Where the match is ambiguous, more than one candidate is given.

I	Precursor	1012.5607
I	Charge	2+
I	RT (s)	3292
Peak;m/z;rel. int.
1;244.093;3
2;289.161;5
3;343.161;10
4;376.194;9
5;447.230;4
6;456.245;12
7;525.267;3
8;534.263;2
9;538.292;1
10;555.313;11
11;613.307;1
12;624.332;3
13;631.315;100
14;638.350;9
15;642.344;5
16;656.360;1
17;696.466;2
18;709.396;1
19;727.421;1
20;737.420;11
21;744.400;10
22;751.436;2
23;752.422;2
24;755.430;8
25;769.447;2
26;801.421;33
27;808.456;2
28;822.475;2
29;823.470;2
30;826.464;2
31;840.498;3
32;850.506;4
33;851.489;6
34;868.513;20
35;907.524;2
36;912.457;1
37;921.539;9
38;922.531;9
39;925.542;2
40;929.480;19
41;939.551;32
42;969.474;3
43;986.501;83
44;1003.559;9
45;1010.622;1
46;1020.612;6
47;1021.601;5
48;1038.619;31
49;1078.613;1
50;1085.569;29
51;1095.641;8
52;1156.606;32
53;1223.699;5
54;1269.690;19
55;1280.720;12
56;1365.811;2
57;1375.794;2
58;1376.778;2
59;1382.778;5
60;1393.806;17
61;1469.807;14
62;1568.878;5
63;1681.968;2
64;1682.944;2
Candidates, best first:
1) NEVLVSLLAVGQGLPSASGGR, probability 0.99
Mods: none | Calculated mass: 2023.1062 Da | Precursor mass error: +0.3 ppm | Intensity explained: 94% | Backbone bonds with an ion: 17 of 20 | Measured neutral mass: 2023.107 Da | Order taken from the database: N1-E2, G19-R21
Ion assignments: y7 = 631.315; y11 = 986.501; y9 = 801.421; y13 = 1156.606; b9 = 939.551; b10 = 1038.619; y12 = 1085.569; b8 = 868.513; y14 = 1269.690; y10 = 929.480; b14 = 1393.806; y16 = 1469.807; b13 = 1280.720; b4 = 456.245; b7-H2O = 737.420; b5 = 555.313; b3 = 343.161; y8 = 744.400; b9-H2O = 921.539; precursor-H2O^2 = 1003.559; b9-NH3 = 922.531; y4 = 376.194; b11 = 1095.641; b7 = 755.430; b8-NH3 = 851.489; b10-H2O = 1020.612; y3 = 289.161; y17 = 1568.878; b6 = 642.344; b10-NH3 = 1021.601; y15 = 1382.778; b12 = 1223.699; b8-H2O = 850.506; y5 = 447.230; b2 = 244.093; b6-H2O = 624.332; y11-NH3 = 969.474; b14-H2O = 1375.794; y6 = 534.263; b14-NH3 = 1376.778; y18 = 1681.968; a14 = 1365.811; b11-NH3 = 1078.613; a10 = 1010.622; y7-H2O = 613.307; y10-NH3 = 912.457; b5-NH3 = 538.292

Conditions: Sample conditions: run type: standard. Ions fragmented via HCD. The peptides are synthetic standards.